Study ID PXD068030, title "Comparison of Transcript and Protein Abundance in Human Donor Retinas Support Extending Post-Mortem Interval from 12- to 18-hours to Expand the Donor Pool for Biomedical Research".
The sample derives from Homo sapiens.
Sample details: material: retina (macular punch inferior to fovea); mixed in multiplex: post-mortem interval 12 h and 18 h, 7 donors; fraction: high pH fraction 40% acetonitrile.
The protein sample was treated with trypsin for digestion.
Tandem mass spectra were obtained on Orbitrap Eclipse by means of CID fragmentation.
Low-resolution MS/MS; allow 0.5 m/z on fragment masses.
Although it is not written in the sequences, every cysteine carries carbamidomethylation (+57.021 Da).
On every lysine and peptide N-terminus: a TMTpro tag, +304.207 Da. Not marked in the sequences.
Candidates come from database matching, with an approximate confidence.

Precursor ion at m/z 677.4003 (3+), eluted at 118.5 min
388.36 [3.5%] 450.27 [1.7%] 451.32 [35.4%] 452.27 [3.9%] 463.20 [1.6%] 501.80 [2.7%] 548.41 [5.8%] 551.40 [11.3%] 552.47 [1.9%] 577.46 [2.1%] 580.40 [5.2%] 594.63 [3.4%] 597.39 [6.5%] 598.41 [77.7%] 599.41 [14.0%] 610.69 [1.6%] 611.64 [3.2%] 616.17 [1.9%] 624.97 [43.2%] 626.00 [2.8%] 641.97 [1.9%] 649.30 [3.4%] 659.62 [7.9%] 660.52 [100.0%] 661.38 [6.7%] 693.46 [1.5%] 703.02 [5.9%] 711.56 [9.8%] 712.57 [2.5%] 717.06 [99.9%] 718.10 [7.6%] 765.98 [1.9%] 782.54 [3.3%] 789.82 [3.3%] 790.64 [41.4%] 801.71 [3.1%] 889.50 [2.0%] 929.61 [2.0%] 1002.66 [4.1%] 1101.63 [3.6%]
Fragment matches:
660.52  b9^2
717.06  b10^2
598.41  y2
624.97  b8^2
790.64  b11^2
451.32  y1
599.41  y2 iso1
551.40  b7^2
711.56  y3
548.41  b2
580.40  y2-H2O
1002.66  b6
452.27  y1 iso1
1101.63  b7
782.54  y4
501.80  b6^2
712.57  y3 iso1
929.61  y5
889.50  b5
Match: NEVLEIVM(ox)AIFK - firm, 99%
Chemical formula: C81[13C]14H158N16[15N]4O25S | Intensity explained: 86% | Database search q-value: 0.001 | Source protein: Recoverin (RCVRN, P35243)